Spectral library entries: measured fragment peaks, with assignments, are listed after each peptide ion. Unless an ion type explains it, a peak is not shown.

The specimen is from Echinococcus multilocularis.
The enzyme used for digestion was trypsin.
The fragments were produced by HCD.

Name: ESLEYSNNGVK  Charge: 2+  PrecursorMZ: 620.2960
86.0971 100 Imm-L/I
102.0555 23 a1
129.1024 33 y1-H2O
130.0865 9 y1-NH3
136.0758 14 Imm-Y
147.1127 16 y1
173.1287 12 internal SL-CO
189.0872 11 a2
199.0715 30 b2-H2O
201.1236 7 internal SL
215.1396 11 internal LE-CO
217.0816 12 b2
243.1337 20 internal LE
266.1495 12 y5^2
303.2030 10 y3
312.1557 16 b3-H2O
330.1659 5 b3
373.1462 5 internal SNNG
417.2456 8 y4
531.2928 10 y5
618.3231 43 y6
764.3549 6 y7-NH3
781.3847 57 y7
892.4178 10 y8-H2O
893.4065 6 y8-NH3
910.4253 30 y8
1023.5140 6 y9
Chance of being right: 99%

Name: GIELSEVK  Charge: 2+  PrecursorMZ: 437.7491
72.0815 11 Imm-V
84.0450 3 Imm-E-H2O
84.0814 5 Imm-K-NH3
86.0971 60 Imm-L/I
102.0555 7 Imm-E
129.1026 13 y1-H2O
130.0868 6 y1-NH3
143.1180 100 a2
147.1128 12 y1
171.1129 20 b2
199.0710 6 internal SE-H2O
201.1234 14 internal LS
217.0814 7 internal SE
228.1715 3 y2-H2O
229.1188 3 internal EV
246.1813 17 y2
316.1507 4 internal SEV
357.2135 4 y3-H2O
462.2559 10 y4
575.3425 6 y5
686.3667 3 y6-H2O
704.3817 12 y6
Chance of being right: 99%

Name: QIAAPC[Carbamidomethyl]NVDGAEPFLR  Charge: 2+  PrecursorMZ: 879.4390
129.0661 16 internal GA
143.0820 13 internal AA
175.1190 40 y1
185.1287 10 internal IA
214.1552 69 a2
224.1392 16 b2-H2O
242.1500 37 b2
258.0902 23 internal PC[Carbamidomethyl]
272.1245 10 internal VDG
295.1762 35 b3-H2O
296.1600 54 b3-NH3
313.1873 47 b3
366.2142 30 b4-H2O
372.1336 23 internal PC[Carbamidomethyl]N
384.2277 12 b4
471.2024 15 internal PC[Carbamidomethyl]NV
532.3256 58 y4
586.2289 13 internal PC[Carbamidomethyl]NVD
661.3708 11 y5
687.8279 15 y12^2
789.4258 82 y7
870.4295 13 parent-H2O^2
904.4549 45 y8
1003.5220 18 y9
1117.5635 24 y10
1277.5962 12 y11
1374.6456 100 y12
1445.6868 16 y13
1516.7184 26 y14
Chance of being right: 99%

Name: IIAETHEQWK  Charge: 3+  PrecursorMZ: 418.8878
102.0553 25 Imm-E
110.0716 35 Imm-H
129.1026 100 y1-H2O
130.0865 20 y1-NH3
147.1127 34 y1
159.0916 19 Imm-W
199.1805 68 a2
333.1918 21 y2
364.1798 21 y5^2
414.7034 24 y6^2
514.7457 36 y8^2
590.2903 30 y4
Chance of being right: 99%

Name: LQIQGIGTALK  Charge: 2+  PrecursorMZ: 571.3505
84.0451 9 Imm-Q-NH3
84.0815 20 Imm-K-NH3
86.0971 100 Imm-L/I
101.0716 7 Imm-Q
129.1024 36 y1-H2O
130.0868 8 y1-NH3
143.1180 10 internal GI-CO
147.1127 11 y1
171.1130 6 internal GI
214.1547 5 a2
225.1231 17 b2-NH3
242.1497 47 b2
299.1700 4 internal IQG
489.3037 11 y5
505.8020 5 y10-H2O^2
659.4106 17 y7
769.4584 8 y8-H2O
770.4435 12 y8-NH3
787.4708 6 y8
900.5481 14 y9
Chance of being right: 99%

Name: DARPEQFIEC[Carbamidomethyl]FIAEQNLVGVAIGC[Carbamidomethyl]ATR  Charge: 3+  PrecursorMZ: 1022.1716
243.1091 11 internal QN
276.1669 7 y2
343.1710 9 b3
347.2040 8 y3
507.2354 13 y4
564.2577 47 y5
677.3397 22 y6
697.3135 19 b6
748.3773 61 y7
753.8490 8 b12^2
844.3932 11 b7
847.4470 12 y8
904.4666 100 y9
957.4709 19 b8
974.9590 6 b16^2
1003.5356 55 y10
1031.4762 7 b17^2
1086.5242 20 b9
1116.6145 13 y11
1230.6573 14 y12
1246.5458 8 b10
1358.6942 8 y13
1365.6208 7 a11
1393.6145 10 b11
1478.7054 6 a12
1506.7028 13 b12
1558.7820 8 y15
1577.7256 10 b13
Chance of being right: 99%